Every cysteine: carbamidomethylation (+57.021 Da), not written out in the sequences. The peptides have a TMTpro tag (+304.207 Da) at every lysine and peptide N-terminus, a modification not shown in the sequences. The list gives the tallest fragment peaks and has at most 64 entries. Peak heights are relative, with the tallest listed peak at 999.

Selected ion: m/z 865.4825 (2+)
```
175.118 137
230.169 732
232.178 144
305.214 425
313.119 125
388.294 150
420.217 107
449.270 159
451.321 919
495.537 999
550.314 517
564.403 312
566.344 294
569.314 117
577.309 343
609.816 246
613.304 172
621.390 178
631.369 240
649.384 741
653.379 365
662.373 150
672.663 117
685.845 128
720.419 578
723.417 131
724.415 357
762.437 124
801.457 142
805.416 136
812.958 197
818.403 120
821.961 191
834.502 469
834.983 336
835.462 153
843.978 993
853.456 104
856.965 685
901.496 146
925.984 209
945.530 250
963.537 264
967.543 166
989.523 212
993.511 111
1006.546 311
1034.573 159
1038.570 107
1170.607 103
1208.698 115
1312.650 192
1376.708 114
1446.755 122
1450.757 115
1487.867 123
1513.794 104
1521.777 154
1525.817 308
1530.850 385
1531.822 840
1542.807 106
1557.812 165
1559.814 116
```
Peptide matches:
- GSTVAR[Deamidated]EASDK (90%)
Modifications: citrullination on R6
Precursor neutral mass: 1728.950 Da
Peak annotations: 305.214 cleaved tag, 449.270 b2, 451.321 y1, 550.314 b3, 566.344 y2, 621.390 a4, 631.369 b4-H2O, 649.384 b4, 653.379 y3, 720.419 b5, 724.415 y4, 853.456 y5, 856.965 precursor-NH3^2, 989.523 b7-NH3, 993.511 y6-NH3, 1006.546 b7

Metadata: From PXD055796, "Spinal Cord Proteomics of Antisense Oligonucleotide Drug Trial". This one is from Homo sapiens. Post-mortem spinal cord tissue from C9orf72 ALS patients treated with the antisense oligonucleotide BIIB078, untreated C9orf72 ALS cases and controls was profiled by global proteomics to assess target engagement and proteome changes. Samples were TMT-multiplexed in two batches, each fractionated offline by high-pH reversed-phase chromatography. Experimental condition: run type: fraction series; material: spinal cord tissue; extract: high-pH reversed-phase peptide fraction; fraction: 58. Cleaved with trypsin. The measurements used Orbitrap Astral as the mass spectrometer and HCD for fragmentation.